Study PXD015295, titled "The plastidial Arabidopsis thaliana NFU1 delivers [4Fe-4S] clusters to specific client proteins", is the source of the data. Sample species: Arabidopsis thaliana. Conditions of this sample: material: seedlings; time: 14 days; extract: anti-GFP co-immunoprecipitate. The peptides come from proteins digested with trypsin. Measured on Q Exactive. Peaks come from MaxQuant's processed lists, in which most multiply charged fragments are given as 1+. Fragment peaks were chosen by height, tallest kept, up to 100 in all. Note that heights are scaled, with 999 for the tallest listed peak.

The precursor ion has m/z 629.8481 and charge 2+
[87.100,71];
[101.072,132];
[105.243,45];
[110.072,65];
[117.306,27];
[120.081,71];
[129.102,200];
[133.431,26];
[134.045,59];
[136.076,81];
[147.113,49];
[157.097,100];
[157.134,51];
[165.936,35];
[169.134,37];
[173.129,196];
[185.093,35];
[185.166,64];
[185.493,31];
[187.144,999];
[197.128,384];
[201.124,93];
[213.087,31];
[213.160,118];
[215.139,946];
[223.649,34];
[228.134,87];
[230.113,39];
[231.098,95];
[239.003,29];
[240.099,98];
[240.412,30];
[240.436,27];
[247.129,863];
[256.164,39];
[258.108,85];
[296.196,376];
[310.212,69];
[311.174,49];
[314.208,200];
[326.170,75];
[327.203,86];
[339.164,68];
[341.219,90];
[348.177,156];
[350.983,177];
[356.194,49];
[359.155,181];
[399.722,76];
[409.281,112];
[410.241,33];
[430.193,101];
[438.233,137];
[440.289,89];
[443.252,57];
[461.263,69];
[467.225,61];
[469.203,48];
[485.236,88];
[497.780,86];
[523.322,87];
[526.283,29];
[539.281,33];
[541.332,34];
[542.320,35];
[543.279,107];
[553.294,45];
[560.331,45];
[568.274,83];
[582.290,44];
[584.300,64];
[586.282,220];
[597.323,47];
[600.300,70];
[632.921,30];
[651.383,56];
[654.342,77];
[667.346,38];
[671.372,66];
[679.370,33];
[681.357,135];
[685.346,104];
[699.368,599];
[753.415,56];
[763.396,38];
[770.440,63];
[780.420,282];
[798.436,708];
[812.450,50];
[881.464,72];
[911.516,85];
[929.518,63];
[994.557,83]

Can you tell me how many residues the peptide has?
12 residues long.

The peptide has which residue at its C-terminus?
D = aspartate.

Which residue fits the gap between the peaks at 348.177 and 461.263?
A residue mass of 113.084, that of leucine or isoleucine (L/I), matches the observed gap of 113.086.

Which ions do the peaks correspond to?
101.072 (imm(Q)) | 129.102 (GV-CO internal) | 134.045 (y1) | 157.097 (GV internal) | 185.166 (VL-CO internal) | 187.144 (a2) | 197.128 (b2-H2O) | 213.087 (TE-H2O internal) | 213.160 (VL internal) | 215.139 (b2) | 228.134 (AGV internal) | 230.113 (EQ-CO internal) | 231.098 (TE internal) | 240.099 (EQ-H2O internal) | 247.129 (y2) | 256.164 (GVV internal) | 258.108 (EQ internal) | 296.196 (VLT-H2O internal) | 314.208 (VLT internal) | 326.170 (b3-H2O) | 327.203 (AGVV internal) | 348.177 (y3) | 356.194 (QAGV internal) | 359.155 (TEQ internal) | 430.193 (TEQA internal) | 443.252 (y4-H2O) | 461.263 (y4) | 542.320 (y5-H2O) | 543.279 (b5) | 560.331 (y5) | 582.290 (b6-H2O) | 600.300 (b6) | 671.372 (a7) | 681.357 (b7-H2O) | 699.368 (b7) | 770.440 (a8) | 780.420 (b8-H2O) | 798.436 (b8) | 911.516 (b9) | 994.557 (b10-H2O)

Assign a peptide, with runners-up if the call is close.
* ITEQAGVVLTLD	0.99

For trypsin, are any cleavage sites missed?
Zero.

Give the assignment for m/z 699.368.
The ion observed at m/z 699.368 is b7. It represents the first 7 residues (ITEQAGV), charge 1+.

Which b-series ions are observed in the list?
b2, b5, b6, b7, b8 and b9.

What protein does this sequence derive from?
Glutamine synthetase, chloroplastic/mitochondrial (GLN2, Q43127), residues 282 to 293 (not unique: other genes encoding it, 2).